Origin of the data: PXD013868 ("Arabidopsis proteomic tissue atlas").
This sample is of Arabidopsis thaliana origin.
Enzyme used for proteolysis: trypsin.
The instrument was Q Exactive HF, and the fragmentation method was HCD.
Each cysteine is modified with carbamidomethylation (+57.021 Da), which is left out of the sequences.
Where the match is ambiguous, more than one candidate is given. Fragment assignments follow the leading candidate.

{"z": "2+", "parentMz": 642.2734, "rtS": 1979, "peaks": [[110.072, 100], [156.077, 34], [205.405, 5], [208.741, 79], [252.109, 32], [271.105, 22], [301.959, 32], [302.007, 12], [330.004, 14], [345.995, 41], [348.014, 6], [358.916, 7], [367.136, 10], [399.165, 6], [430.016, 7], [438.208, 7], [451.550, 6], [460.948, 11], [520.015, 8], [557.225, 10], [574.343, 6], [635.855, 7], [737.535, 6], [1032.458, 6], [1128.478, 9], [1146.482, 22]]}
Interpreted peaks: 110.072: Imm-H; 156.077: y1; 252.109: b2; 271.105: y2; 367.136: b3; 399.165: y3; 557.225: y5; 1032.458: y9; 1128.478: b10; 1146.482: y10
Top hit: HNDVNFGTQDH
Confidence: confident, 99%
Monoisotopic mass: 1282.5327 Da | Precursor mass error: -0.3 ppm | Matched intensity: 50% | Bond coverage: 7 of 10 | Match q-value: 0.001 | Order not shown by the fragments: V4-F6, G7-T8